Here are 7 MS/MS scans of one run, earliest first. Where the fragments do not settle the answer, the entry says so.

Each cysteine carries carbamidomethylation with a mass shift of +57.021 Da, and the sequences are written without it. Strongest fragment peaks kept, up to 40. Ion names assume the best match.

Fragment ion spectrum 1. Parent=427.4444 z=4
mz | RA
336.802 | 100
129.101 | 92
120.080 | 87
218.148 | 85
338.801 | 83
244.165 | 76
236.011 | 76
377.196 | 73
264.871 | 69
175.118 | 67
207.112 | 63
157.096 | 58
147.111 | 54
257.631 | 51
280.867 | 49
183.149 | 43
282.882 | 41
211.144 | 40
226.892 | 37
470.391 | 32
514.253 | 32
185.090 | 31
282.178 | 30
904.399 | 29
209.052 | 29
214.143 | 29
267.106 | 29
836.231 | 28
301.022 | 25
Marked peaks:
- 175.118: y1
- 377.196: y3
- 514.253: y4
- 257.631: y4^2+
- 904.399: y8
- 185.090: b2
- 157.096: a2
- 120.080: imm. F
Candidates:
- SPSFVHM(ox)GAFDHMAR at M+1, favoured
Measured neutral mass: 1705.748 Da (M+1 peak)

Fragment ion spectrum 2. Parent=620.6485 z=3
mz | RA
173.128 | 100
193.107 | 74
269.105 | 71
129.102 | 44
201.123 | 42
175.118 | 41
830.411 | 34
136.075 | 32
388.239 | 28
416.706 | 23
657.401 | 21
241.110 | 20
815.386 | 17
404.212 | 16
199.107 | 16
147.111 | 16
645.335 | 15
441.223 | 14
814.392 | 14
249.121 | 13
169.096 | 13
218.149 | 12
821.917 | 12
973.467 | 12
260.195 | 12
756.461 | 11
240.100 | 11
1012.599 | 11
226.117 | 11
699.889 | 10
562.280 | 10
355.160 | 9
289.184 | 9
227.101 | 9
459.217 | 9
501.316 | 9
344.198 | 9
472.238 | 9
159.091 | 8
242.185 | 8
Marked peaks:
- 175.118: y1
- 388.239: y3
- 416.706: y7^2+
- 645.335: y12^2+
- 830.411: y16^2+
- 201.123: b2
- 814.392: y7-H2O
- 815.386: y7-NH3
- 173.128: a2
Candidates:
- SLAGNQGSLSIPMTN(deam)GRR, favoured
Measured neutral mass: 1858.924 Da

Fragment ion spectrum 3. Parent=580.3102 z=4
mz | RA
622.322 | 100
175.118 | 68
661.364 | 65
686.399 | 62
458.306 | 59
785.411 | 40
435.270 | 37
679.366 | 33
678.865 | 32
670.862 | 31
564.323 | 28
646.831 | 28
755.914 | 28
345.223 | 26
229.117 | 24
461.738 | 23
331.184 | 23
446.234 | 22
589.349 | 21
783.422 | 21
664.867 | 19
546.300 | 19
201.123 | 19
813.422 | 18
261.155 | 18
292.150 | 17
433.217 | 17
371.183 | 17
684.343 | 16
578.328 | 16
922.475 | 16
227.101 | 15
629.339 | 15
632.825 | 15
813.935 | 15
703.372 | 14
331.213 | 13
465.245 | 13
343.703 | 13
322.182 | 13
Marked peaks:
- 175.118: y1
- 446.234: y4
- 292.150: y5^2+
- 684.343: y6
- 785.411: b7
- 922.475: b8
- 461.738: b8^2+
- 646.831: b11^2+
- 703.372: b12^2+
- 435.270: internal-IAHI
Candidates:
- TLDRDIAHIQELVQTHDVGR at M+2, probable
- KTQQEPIRFDIVSNPEFLR at M+1, outside chance
Intensity explained: 26%; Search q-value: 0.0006; Measured neutral mass: 2317.212 Da (M+2 peak); Residues the ladder does not order: T1-A7, I9-E11, V13-Q14, D17-G19

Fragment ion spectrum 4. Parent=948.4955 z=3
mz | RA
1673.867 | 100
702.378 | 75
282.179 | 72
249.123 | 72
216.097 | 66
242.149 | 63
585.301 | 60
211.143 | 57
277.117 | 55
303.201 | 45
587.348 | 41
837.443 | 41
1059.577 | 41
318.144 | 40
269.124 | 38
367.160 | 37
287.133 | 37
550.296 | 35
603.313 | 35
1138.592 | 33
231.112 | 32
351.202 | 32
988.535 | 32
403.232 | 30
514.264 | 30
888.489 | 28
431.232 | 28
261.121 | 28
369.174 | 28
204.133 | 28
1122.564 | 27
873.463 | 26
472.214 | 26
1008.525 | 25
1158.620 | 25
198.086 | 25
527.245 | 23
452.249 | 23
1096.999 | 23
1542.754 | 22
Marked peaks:
- 204.133: y2
- 303.201: y3
- 587.348: y6
- 702.378: y7
- 988.535: y10
- 1059.577: y11
- 1673.867: y17
- 837.443: y17^2+
- 1138.592: y23^2+
- 216.097: b2
- 287.133: b3
- 198.086: b2-H2O
- 269.124: b3-H2O
- 367.160: b4-NH3
- 550.296: b6-H2O
- 211.143: internal-PL
- 249.123: internal-EF-CO
- 261.121: internal-PY
- 277.117: internal-EF
- 282.179: internal-APL
- 318.144: internal-PYG
- 369.174: internal-PAAE
- 603.313: internal-PYGLTA
Candidates:
- QSAPLAPYGLTAPAAEFVATGKN(deam)GQVVGK, probable
Intensity explained: 67%; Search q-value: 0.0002; Measured neutral mass: 2842.465 Da; Residues the ladder does not order: Q1-S2, P4-A6, P7-A12, P13-V18, T20-K22, G24-V26, G28-K29

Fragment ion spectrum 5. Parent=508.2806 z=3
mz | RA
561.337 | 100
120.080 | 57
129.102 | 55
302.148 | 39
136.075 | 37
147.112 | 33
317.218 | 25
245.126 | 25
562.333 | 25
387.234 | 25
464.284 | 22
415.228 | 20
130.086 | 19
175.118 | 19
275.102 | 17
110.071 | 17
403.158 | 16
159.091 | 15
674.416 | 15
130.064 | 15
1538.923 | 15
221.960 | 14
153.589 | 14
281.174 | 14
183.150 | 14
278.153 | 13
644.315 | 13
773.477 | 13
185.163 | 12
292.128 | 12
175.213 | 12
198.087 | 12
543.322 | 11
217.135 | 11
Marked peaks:
- 147.112: y1
- 317.218: y3
- 464.284: y4
- 561.337: y5
- 281.174: y5^2+
- 674.416: y6
- 773.477: y7
- 129.102: y1-H2O
- 130.086: y1-NH3
- 275.102: b2-H2O
- 403.158: b3-H2O
- 217.135: internal-PF-CO
- 245.126: internal-PF
- 292.128: internal-YQ
- 302.148: internal-PFG
- 120.080: imm. F
- 136.075: imm. Y
Candidates:
- EYQSVAAVLPFGLK at M+1, probable
Intensity explained: 66%; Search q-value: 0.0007; Measured neutral mass: 1521.820 Da (M+1 peak); Residues the ladder does not order: E1-A7, G12-L13

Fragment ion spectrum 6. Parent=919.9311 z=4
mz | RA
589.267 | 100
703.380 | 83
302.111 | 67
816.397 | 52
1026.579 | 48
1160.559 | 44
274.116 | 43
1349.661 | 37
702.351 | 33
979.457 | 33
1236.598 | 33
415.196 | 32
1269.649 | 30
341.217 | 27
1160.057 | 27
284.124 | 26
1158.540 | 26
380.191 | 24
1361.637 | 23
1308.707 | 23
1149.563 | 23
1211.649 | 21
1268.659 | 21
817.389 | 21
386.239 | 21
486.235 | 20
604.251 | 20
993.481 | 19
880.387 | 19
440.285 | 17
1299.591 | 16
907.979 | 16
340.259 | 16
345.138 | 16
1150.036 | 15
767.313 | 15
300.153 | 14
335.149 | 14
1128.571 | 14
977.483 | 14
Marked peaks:
- 589.267: y6
- 702.351: y7
- 816.397: y8
- 979.457: y9
- 1361.637: y13
- 302.111: b2
- 415.196: b3
- 486.235: b4
- 1299.591: b23^2+
- 274.116: a2
- 284.124: internal-PGE
- 300.153: internal-AVE
- 380.191: internal-IEH
Candidates:
- DWLAVEDHCAGIEHVFLHGQPGEVYNIGGGNER at M+1, probable
Intensity explained: 42%; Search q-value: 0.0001; Measured neutral mass: 3675.695 Da (M+1 peak); Residues the ladder does not order: D1-W2, V5-Q20, P21-E23, G28-R33

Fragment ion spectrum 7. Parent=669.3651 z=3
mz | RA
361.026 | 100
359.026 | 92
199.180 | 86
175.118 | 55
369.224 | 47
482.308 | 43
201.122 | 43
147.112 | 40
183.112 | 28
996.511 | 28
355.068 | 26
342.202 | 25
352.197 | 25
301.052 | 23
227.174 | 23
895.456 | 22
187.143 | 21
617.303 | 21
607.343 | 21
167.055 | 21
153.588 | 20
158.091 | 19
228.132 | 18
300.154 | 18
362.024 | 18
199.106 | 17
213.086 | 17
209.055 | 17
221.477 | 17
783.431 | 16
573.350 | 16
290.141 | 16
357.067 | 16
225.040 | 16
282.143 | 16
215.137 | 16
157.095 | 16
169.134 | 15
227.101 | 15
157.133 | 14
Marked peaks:
- 175.118: y1
- 369.224: y3
- 482.308: y4
- 895.456: y9
- 996.511: y10
- 227.174: b2
- 342.202: b3
- 783.431: b8
- 158.091: y1-NH3
- 352.197: y3-NH3
- 199.180: a2
Candidates:
- LLDGVDGLLLTGSGPDLPPR at M+1, probable
Intensity explained: 35%; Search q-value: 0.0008; Measured neutral mass: 2005.073 Da (M+1 peak); Residues the ladder does not order: G4-L8, G12-D16

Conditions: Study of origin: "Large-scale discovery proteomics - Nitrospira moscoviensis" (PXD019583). This one is from Nitrospira moscoviensis. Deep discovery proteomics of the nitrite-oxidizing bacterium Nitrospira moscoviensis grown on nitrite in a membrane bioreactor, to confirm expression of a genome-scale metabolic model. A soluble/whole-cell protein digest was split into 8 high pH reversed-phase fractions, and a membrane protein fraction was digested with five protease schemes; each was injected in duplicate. The sample: run type: fraction series; strain: M-1; genome: NZ_CP011801.1; material: cells; medium: NOB mineral salts medium with nitrite; setting: membrane bioreactor, steady state; extract: soluble protein fraction, high pH reversed-phase fractionated; fraction: high pH fraction 6. Protein cleavage by trypsin. MS/MS acquired on Q Exactive.